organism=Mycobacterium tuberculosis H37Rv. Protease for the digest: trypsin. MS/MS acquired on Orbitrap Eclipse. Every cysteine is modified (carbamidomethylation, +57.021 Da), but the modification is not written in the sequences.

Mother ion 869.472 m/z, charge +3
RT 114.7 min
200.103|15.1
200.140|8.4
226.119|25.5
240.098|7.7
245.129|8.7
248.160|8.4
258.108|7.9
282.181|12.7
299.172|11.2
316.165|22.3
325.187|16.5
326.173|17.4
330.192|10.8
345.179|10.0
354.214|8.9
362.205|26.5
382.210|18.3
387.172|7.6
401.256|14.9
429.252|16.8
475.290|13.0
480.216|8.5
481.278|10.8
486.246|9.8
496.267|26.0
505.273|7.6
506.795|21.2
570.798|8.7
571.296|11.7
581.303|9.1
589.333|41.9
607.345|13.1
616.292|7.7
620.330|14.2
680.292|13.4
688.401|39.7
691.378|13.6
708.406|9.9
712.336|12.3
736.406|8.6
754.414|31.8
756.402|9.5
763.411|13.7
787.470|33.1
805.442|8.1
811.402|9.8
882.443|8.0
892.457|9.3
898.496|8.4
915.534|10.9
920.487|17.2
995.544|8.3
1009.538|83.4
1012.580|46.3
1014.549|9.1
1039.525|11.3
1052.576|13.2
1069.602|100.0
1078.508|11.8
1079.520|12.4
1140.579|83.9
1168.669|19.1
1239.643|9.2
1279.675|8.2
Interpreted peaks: 248.160: y2 +TK | 362.205: y3 +N | 475.290: y4 +I | 589.333: y5 +N | 688.401: y6 +V | 787.470: y7 +V | 915.534: y8 +Q | 1012.580: y9 +P | 506.795: y9^2 | 1069.602: y10 +G | 1168.669: y11 +V | 245.129: b2 +FP | 316.165: b3 +A | 429.252: b4 +L | 754.414: b7 +PLD | 1009.538: b10 +PSA | 1140.579: b11 +M | 1239.643: b12 +V | 345.179: y3-17 | 898.496: y8-17 | 995.544: y9-17 | 1052.576: y10-17 | 736.406: b7-18 | 920.487: b9-18 | 401.256: a4 | 200.103: AQ internal | 226.119: PQ internal | 282.181: PAL internal | 299.172: VAQ internal | 325.187: PQV internal | 326.173: PLD internal | 382.210: QVGP internal | 387.172: PSAM internal | 607.345: PALPLD internal
Match: FPALPLDPSAMVAQVGPQVVNINTK
Reliability: secure
Also possible: none close
Modified residues: none
Bond coverage: 17 of 24
Source protein: Serine protease, putative (MT0133, L7N4F0)
Protein positions: 45-69
Stretches of unproven order: F1-P2, P5-D7, P8-A10, A13-Q14, T24-K25